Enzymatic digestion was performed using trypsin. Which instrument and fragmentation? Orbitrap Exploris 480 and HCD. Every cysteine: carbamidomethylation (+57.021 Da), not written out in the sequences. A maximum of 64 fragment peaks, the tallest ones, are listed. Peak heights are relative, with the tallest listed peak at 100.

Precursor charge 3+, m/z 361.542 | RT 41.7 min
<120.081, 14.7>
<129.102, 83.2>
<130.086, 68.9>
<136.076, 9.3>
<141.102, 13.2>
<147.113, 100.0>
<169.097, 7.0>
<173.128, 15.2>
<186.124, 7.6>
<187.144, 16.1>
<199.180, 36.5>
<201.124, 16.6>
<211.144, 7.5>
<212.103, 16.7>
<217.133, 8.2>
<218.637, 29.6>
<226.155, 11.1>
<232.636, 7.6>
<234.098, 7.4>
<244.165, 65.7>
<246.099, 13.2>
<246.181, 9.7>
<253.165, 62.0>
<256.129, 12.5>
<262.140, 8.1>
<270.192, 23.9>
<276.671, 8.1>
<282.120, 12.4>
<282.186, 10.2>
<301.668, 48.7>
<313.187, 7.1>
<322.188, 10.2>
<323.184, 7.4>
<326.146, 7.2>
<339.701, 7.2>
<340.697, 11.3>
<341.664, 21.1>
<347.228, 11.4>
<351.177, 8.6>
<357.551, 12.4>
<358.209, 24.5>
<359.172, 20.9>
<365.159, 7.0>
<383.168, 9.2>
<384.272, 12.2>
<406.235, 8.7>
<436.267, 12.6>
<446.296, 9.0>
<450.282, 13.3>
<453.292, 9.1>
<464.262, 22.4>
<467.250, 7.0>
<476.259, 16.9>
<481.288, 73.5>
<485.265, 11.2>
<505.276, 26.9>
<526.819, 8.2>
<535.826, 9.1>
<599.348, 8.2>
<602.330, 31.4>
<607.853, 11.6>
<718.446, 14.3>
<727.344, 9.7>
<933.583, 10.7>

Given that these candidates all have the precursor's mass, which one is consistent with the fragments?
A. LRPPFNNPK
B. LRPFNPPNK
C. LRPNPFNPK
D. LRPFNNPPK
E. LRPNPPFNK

C
b and y ions matched to peaks: 5 for A, 4 for B, 9 for C, 4 for D and 7 for E.

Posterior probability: 99%
Ion assignments: 120.081: Imm-F, 129.102: y1-H2O, 130.086: y1-NH3, 147.113: y1, 212.103: int. PN, 226.155: y2-H2O, 232.636: b4-NH3(2+), 244.165: y2, 253.165: b2-NH3, 270.192: b2, 301.668: y5(2+), 358.209: y3, 359.172: int. NPF, 453.292: a4, 464.262: b4-NH3, 481.288: b4, 485.265: y8(2+), 505.276: y4, 602.330: y5